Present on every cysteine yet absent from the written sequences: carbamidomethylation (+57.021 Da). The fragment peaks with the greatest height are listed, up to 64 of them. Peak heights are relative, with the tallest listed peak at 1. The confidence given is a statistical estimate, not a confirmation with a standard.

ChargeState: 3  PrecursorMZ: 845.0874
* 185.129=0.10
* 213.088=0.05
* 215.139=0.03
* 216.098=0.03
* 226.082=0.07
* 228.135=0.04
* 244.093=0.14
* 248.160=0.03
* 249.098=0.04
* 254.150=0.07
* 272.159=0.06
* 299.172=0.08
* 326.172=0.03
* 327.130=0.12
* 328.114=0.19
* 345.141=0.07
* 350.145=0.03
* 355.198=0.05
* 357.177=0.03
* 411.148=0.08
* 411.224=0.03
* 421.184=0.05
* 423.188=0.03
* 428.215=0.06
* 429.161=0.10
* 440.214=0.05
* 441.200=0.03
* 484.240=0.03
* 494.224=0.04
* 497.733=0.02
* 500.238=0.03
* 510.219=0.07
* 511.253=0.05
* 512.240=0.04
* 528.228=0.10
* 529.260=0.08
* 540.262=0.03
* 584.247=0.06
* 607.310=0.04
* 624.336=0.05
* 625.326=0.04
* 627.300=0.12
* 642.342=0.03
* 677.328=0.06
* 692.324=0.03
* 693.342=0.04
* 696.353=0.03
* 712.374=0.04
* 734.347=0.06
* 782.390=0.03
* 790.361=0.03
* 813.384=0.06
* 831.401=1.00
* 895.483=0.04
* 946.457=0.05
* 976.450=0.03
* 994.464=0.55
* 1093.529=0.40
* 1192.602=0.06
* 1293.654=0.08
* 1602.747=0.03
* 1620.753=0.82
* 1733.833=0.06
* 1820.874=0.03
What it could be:
1. ALNETLASLPDDTVVYPGHEYTK | near certain
Modified residues: none
Molecular formula: C113H173N27O39
Cleavages seen: 18 of 22
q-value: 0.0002
Annotated peaks: 185.129 [b2] | 213.088 [internal PD] | 215.139 [internal TL] | 216.098 [internal NE-CO] | 226.082 [internal NE-H2O] | 228.135 [internal LN] | 244.093 [internal NE] | 248.160 [y2] | 254.150 [internal LAS-H2O] | 272.159 [internal LAS] | 299.172 [b3] | 326.172 [internal LPD] | 327.130 [internal NET-H2O] | 328.114 [internal PDD] | 345.141 [internal NET] | 357.177 [internal LNE] | 411.224 [y3] | 421.184 [internal PGHE] | 428.215 [b4] | 429.161 [internal PDDT] | 441.200 [internal LPDD] | 497.733 [y8++] | 511.253 [b5-H2O] | 512.240 [b5-NH3] | 528.228 [internal PDDTV] | 529.260 [b5] | 540.262 [y4] | 584.247 [internal PGHEY] | 624.336 [b6-H2O] | 625.326 [b6-NH3] | 627.300 [internal PDDTVV] | 642.342 [b6] | 677.328 [y5] | 696.353 [b7-NH3] | 734.347 [y6] | 813.384 [y7-H2O] | 831.401 [y7] | 895.483 [b9-H2O] | 946.457 [y17++] | 976.450 [y8-H2O] | 994.464 [y8] | 1093.529 [y9] | 1192.602 [y10] | 1293.654 [y11] | 1602.747 [y14-H2O] | 1620.753 [y14] | 1733.833 [y15] | 1820.874 [y16]

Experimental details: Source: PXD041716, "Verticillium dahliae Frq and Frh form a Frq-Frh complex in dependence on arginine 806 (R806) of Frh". The sample analysed here came from Verticillium dahliae JR2. Recorded for this sample: strain: JR2; material: mycelium; medium: simulated xylem medium; time: 2 days; extract: GFP pull-down eluate. For digestion, trypsin was used. Data acquired on Q Exactive HF. Peaks come from MaxQuant's processed lists, in which most multiply charged fragments are given as 1+.